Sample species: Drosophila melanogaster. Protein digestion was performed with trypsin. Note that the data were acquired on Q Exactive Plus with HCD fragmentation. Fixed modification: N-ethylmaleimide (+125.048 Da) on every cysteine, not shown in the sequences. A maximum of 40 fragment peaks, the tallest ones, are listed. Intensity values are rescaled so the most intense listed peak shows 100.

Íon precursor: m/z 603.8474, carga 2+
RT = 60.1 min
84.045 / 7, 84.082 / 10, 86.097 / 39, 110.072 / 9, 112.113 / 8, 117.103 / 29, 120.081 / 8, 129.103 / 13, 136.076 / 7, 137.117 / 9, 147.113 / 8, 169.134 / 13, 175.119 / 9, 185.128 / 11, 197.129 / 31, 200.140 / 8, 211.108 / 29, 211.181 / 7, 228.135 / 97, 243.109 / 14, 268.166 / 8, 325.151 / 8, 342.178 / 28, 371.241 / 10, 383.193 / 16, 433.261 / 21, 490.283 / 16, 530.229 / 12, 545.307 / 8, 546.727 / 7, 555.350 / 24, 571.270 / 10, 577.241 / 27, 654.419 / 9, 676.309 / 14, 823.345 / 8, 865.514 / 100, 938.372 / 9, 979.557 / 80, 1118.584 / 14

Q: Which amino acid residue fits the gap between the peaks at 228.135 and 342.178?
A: The spacing comes out at 114.043. That corresponds to asparagine (N), residue mass 114.043.

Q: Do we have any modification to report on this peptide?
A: Yes. Modification entry: a heavy SILAC label on R11.

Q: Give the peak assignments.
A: 185.128 = y1 +R(+10), 555.350 = y5, 654.419 = y6 +V, 865.514 = y8 +PN, 433.261 = y8^2, 979.557 = y9 +N, 490.283 = y9^2, 228.135 = b2 +VQ, 342.178 = b3 +N, 545.307 = y10-H2O^2, 211.108 = b2-NH3, 325.151 = b3-NH3, 200.140 = a2, 243.109 = internal QN, 84.045 = imm. Q-NH3, 86.097 = imm. L/I

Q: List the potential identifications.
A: VQNPNVSAVIR(+10)
Confidence: 0.99